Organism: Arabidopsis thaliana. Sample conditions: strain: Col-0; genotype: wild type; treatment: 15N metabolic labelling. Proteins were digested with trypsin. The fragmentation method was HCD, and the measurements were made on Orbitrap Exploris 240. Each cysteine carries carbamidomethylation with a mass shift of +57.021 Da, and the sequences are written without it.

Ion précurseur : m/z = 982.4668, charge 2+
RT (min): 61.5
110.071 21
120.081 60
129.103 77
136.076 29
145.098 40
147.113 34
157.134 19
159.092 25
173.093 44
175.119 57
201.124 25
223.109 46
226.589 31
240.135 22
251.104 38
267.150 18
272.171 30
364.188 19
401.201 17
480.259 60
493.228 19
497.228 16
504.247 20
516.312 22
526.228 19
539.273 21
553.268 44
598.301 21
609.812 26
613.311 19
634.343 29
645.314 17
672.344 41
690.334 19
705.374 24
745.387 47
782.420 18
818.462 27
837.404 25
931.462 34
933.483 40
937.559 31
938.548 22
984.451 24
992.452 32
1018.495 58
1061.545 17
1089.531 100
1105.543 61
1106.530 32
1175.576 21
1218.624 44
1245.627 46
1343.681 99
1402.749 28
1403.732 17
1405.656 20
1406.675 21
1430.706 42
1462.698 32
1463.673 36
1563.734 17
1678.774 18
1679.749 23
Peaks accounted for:
175.119 → y1
516.312 → y4
745.387 → y7
931.462 → y8
1018.495 → y9
1089.531 → y10
1245.627 → y12
1405.656 → y13
1462.698 → y14
1563.734 → y15
1678.774 → y16
173.093 → b2
401.201 → b4
145.098 → a2
159.092 → imm W
Suggested sequence: TAIDTGCGVASWGGDLLDR
Conf.: confident, 99%
Mods: only the fixed ones
Theoretical neutral mass: 1962.9105 Da
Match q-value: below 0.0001
Observed mass: 1962.919 Da
Likely co-fragmented peptide: SYIEKPNCIILAISPANQDLATSDAIK, charge 3, m/z 982.52; its peaks: y1 147.113, b2 251.104, b3 364.188, b4 493.228, y6 634.343, y8 818.462, b8 992.452, y10 1061.545, b9 1105.543, b10 1218.624, y13 1343.681, b12 1402.749, y14 1430.706